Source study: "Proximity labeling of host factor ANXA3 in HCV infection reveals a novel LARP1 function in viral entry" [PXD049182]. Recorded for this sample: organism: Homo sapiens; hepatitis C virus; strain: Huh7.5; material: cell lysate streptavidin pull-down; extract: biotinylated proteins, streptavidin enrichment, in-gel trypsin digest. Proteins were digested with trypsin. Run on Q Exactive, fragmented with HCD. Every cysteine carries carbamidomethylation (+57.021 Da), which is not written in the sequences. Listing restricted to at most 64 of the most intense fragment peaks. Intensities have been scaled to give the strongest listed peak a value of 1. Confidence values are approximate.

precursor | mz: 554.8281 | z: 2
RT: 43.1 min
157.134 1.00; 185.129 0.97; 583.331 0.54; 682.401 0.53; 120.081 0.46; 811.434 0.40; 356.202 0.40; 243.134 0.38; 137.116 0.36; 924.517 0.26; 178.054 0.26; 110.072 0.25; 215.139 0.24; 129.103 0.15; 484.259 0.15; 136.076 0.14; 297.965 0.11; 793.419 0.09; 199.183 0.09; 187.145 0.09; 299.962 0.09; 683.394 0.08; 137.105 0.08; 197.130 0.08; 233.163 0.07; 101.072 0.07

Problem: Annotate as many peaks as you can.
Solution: 101.07 imm(Q) | 137.12 y1-H2O | 157.13 a2 | 185.13 b2 | 215.14 int LE-CO | 243.13 int LE | 356.20 y4 | 484.26 y5 | 583.33 y6 | 682.40 y7 | 793.42 y8-H2O | 811.43 y8 | 924.52 y9

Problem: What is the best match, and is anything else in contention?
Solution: ALLEVVQSGGK[Label:13C(6)15N(2)] (secure)

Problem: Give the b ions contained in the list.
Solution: b2.

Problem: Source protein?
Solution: Proteasome subunit alpha-type 8 (PSMA8, Q8TAA3, Homo sapiens), residues 202 to 212; number of other genes with the same peptide: 1.